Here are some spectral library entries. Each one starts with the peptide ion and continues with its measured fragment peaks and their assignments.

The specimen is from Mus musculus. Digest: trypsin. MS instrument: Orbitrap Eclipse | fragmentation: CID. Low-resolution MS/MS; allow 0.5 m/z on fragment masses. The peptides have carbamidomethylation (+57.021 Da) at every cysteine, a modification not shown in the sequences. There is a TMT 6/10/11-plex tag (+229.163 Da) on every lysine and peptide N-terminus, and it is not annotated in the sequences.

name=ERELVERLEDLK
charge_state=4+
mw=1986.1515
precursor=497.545
#ProductMz;Intensity;Ion
230.24;119;
258.28;143;b2^2
308.86;108;
322.74;133;b3^2
359.16;72;b1
376.25;413;y1
377.31;76;y1 isotope
381.48;208;b7^3
428.99;129;b5^2
452.91;165;
462.11;558;b9^3
468.03;246;
476.52;397;
482.70;95;
489.34;667;y2
490.45;145;y2 isotope
538.19;70;
544.12;503;
550.54;70;
563.08;327;
566.58;260;y7^2
586.63;113;
604.34;216;y3
605.60;340;
610.89;999;
611.87;756;
615.79;164;y8^2
616.45;188;
619.26;124;
620.08;192;
627.32;168;b3-NH3
628.64;68;
672.62;330;y9^2
684.44;99;
732.63;67;
733.54;60;
737.18;188;y10^2
740.23;61;
741.59;503;
750.26;165;b10^2
Conf.: confident, 99%

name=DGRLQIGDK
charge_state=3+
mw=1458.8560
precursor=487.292
#ProductMz;Intensity;Ion
230.18;153;
279.77;75;b3^2
327.60;97;
336.15;32;b4^2
345.08;190;b1
376.24;428;y1
377.26;76;y1 isotope
386.26;57;y5-H2O^2
392.05;42;
400.24;101;b5^2
401.04;50;
416.25;57;
442.91;101;y6-H2O^2
448.01;36;
451.96;41;y6^2
456.78;47;b6^2
459.15;48;
465.98;78;
469.20;57;
471.36;60;
473.14;92;
478.22;125;
481.25;173;prec-H2O^3
541.20;128;b3-NH3
542.80;836;b8^2
548.31;423;y3
549.36;52;y3 isotope
551.93;300;
558.45;643;y8^2
615.66;77;
616.27;82;
642.74;98;
643.52;82;
644.44;110;
651.73;926;
653.22;999;
654.61;38;
661.29;149;y4
782.35;135;
783.36;49;
Conf.: confident, 99%